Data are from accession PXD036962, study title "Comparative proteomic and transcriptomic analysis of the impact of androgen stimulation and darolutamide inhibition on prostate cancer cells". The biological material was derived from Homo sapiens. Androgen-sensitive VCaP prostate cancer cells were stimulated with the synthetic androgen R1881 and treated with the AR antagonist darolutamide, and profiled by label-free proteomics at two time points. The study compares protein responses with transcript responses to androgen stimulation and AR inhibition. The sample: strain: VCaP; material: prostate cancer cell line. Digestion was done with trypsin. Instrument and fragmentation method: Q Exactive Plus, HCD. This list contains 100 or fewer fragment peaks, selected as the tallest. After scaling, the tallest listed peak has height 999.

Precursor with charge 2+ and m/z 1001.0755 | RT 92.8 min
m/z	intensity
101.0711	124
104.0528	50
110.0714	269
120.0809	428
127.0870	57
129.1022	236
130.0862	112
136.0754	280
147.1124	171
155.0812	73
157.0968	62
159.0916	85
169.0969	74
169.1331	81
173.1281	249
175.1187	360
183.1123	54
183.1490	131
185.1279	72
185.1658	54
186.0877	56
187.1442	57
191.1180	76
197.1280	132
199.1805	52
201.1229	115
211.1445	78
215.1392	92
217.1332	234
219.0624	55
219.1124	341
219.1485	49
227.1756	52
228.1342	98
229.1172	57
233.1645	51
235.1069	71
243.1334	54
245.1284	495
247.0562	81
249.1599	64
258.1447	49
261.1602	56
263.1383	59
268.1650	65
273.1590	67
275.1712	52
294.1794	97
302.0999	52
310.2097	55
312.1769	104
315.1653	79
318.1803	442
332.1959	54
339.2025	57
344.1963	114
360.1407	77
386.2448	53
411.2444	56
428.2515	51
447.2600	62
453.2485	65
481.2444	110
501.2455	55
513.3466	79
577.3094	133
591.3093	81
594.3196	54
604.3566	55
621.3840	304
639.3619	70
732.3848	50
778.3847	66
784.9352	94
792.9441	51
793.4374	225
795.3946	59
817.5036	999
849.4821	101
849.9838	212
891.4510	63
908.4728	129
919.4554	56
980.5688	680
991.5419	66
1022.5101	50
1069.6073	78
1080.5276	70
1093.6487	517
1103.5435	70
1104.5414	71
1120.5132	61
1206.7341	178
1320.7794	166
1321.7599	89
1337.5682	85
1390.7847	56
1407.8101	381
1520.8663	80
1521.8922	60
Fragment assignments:
110.0714: immonium H
120.0809: immonium F
136.0754: immonium Y
169.1331: int PV-28
173.1281: int LS-28
175.1187: y1
183.1123: int LS-18
183.1490: int PL-28
191.1180: a2
197.1280: int PV
199.1805: int LL-28
201.1229: int LS
211.1445: int PL
219.1124: b2
227.1756: int LL
228.1342: int NL
263.1383: int VY
294.1794: int PVP
310.2097: int VPL
312.1769: y2
315.1653: int LSN
318.1803: b3
411.2444: y3
428.2515: int LSNL
453.2485: a4
481.2444: b4
604.3566: y5-17
621.3840: y5
795.3946: b7
817.5036: y7
891.4510: b8-17
980.5688: y8
1093.6487: y9
1206.7341: y10
1320.7794: y11
1390.7847: y12-17
1407.8101: y12
Putative IDs:
#1 AFVYLSNLLYPVPLVHR | 0.99
Formula: C98H149N23O22
Theoretical neutral mass: 2000.1248 Da
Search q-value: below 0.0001
Protein: Kinesin-like protein KIF1A (KIF1A, Q12756)
Residues: 853-869
Species: Homo sapiens
Stretches of unproven order: A1-F2, P11-V12, P13-L14